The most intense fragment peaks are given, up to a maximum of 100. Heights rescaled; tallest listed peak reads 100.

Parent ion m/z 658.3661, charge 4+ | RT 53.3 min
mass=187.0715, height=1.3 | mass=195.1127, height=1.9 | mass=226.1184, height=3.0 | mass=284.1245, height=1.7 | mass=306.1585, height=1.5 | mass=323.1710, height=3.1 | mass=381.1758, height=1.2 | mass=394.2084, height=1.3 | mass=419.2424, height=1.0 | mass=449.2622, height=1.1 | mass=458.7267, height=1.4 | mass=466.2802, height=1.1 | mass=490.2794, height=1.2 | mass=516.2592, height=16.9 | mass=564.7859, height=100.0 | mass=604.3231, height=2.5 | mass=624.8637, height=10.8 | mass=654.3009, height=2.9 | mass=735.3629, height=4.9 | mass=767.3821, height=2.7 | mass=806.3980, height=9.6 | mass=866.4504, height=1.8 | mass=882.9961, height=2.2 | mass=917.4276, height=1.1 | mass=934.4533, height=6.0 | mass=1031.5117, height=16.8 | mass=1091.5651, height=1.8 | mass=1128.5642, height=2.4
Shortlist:
  LPPGRKPPGPPPGPPPPQVLQMYGR 0.90
Modifications: none
Monoisotopic mass: 2629.4315 Da
Precursor mass error: +1.4 ppm
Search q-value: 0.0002
Source protein: WW domain-binding protein 11 (Wbp11, Q923D5)
Matched peaks: b14+++ at 449.2622; b13++ at 624.8637; y5 at 654.3009; y6 at 767.3821; y7 at 866.4504; b18++ at 882.9961; y9 at 1091.5651
Probably co-isolated: ADPPQAMNALMR (2+, m/z 657.82): b2 at 187.0715; b3 at 284.1245; y2 at 306.1585; b4 at 381.1758; y3 at 419.2424; y4 at 490.2794; y5 at 604.3231; y6 at 735.3629; y7 at 806.3980; y8 at 934.4533; y9 at 1031.5117; y10 at 1128.5642

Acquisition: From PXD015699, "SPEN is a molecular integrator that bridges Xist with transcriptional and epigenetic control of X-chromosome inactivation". The sample was obtained from Mus musculus. Recorded for this sample: material: nuclear extract; extract: GFP-trap immunoprecipitate. Cleavage enzyme: trypsin. For these measurements the instrument was Q Exactive HF-X and fragmentation was done by HCD.